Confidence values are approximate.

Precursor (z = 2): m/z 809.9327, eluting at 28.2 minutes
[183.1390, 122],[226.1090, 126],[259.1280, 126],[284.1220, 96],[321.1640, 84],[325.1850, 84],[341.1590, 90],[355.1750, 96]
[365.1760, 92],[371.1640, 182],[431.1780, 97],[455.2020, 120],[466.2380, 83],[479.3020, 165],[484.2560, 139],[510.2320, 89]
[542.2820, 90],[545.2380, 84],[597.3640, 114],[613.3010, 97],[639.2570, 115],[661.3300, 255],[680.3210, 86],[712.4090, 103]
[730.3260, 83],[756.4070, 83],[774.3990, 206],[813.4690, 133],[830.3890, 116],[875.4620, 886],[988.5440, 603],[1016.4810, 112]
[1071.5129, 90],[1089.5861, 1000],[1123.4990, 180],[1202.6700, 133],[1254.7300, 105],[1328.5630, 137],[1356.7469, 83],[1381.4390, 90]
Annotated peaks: y6 at 661.3300 | y7 +I at 774.3990 | y8 +T at 875.4620 | y9 +I at 988.5440 | y10 +T at 1089.5861 | y11 +I at 1202.6700 | y13 +GP at 1356.7469 | y5-NH3 at 545.2380 | y7-H2O at 756.4070 | b6-H2O at 613.3010
Likeliest peptide: FDGPITITIVNRDGT, high
Molecular formula: C71H115N19O24; Calculated monoisotopic mass: 1617.8362 Da; Mass error: +9.0 ppm; Backbone bonds with an ion: 7 of 14; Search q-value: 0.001; Protein match: CD44 antigen (CD44, P16070); Protein's organism: Homo sapiens; Precursor neutral mass: 1617.851 Da; Residues whose order the peaks leave open: F1-D2, G3-P4, V10-T15

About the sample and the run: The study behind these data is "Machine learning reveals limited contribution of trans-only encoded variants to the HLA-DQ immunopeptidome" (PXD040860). Origin (species): Homo sapiens. The sample: run type: fraction series; strain: IHW09031; material: HLA-homozygous B lymphoblastoid cells; medium: RPMI with 15% fetal bovine serum and sodium pyruvate; extract: HLA-DQ-bound peptides (SPVL3 antibody affinity eluate); fraction: RP-HPLC fraction 22. Protease digestion: not performed. The peptides were measured on TripleTOF 5600.